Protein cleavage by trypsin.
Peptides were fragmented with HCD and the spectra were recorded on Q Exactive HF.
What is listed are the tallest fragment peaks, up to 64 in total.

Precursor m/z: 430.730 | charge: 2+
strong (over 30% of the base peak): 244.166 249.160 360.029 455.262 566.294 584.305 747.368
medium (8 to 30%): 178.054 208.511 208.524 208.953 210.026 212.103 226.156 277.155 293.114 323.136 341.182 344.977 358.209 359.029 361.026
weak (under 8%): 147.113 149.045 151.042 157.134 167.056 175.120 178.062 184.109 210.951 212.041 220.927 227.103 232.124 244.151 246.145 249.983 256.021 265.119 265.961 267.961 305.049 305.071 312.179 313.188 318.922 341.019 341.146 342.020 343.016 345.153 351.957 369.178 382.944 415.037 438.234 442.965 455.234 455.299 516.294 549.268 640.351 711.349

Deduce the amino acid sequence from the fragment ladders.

For the precursor at m/z 430.730 in charge state 2+, the neutral mass is 859.445 Da.

y-ion ladder, read starting at the C-terminus, from H2O plus a proton (19.018):
y1 147.113: +128.095 = K
y2 244.166: +97.053 = P
y3 358.209: +114.043 = N
y4 455.262: +97.053 = P
y5 584.305: +129.043 = E
y6 747.368: +163.063 = Y
What remains between the final y ion and the whole peptide (MH+)? 113.08 = L/I

Peptide matched to the spectrum: LYEPNPK, computed mass 859.444 Da. Caveat: nothing in these steps tells L from I.

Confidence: very strong
Peak annotations: y1 at 147.113, y2 at 244.166, y3 at 358.209, y4 at 455.262, y5 at 584.305, y6 at 747.368, b2 at 277.155, y2-18 at 226.156, y3-17 at 341.182, y4-17 at 438.234, y5-18 at 566.294, a2 at 249.160, internal-PN-28 at 184.109, internal-PN at 212.103, internal-EP at 227.103, internal-YE-28 at 265.119, internal-YE at 293.114, internal-EPN-18 at 323.136, internal-EPN at 341.146